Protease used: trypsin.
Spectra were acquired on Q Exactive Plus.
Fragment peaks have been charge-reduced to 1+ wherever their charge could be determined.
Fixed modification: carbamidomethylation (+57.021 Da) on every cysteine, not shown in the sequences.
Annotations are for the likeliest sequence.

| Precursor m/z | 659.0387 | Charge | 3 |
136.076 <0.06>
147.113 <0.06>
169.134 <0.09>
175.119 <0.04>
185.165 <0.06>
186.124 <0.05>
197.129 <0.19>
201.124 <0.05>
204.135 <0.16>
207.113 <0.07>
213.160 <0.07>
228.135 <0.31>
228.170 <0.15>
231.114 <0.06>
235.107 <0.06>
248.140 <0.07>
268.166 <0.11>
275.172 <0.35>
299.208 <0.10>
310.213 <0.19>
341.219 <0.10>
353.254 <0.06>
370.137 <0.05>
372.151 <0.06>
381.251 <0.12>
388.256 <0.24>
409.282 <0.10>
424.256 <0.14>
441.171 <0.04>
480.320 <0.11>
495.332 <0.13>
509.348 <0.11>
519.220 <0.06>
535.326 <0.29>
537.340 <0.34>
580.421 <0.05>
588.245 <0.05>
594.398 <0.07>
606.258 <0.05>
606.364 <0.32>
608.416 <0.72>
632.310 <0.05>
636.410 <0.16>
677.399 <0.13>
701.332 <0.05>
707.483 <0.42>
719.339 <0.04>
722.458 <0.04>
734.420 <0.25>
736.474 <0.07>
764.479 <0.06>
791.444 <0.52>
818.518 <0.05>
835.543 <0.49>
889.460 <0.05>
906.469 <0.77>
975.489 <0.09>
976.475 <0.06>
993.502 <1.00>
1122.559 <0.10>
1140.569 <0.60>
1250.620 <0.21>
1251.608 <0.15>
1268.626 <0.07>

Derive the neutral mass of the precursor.
Result 1974.094 Da; calc: (m/z − 1.00728) × 3.

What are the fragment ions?
  993.50 y11
  906.47 y10
  608.42 b6
  1140.57 y12
  791.44 y9
  835.54 b8
  707.48 b7
  275.17 y3
  537.34 int PVIVQ
  606.36 y6
  228.14 int VQ
  535.33 y5
  734.42 y8
  388.26 y4
  1250.62 y13-H2O
  310.21 int PVI
  197.13 int PV
  204.14 y2
  1251.61 y13-NH3
  228.17 b2
  495.33 b5
  677.40 y7
  381.25 int APVI
  268.17 y5^2
  409.28 int PVIV
  1122.56 y12-H2O
  341.22 int IVQ
  299.21 b3
  169.13 int PV-CO
  975.49 y11-H2O
  207.11 int FS-CO
  1268.63 y13
  213.16 int VI
  235.11 int FS
  185.17 int VI-CO
  976.48 y11-NH3
  147.11 y1
  580.42 a6
  818.52 b8-NH3
  186.12 y2-H2O

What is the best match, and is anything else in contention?
VKAPVIVQFSN[Deamidated]GGAAFIAGK
Certainty: 0.99

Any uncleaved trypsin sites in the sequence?
Yes, 1: after K2.

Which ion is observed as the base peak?
m/z 993.502, ion y11, the last 11 residues (SNGGAAFIAGK), charge 1+.

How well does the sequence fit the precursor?
The calculated value is m/z 659.0386, and the resulting error is +0.2 ppm.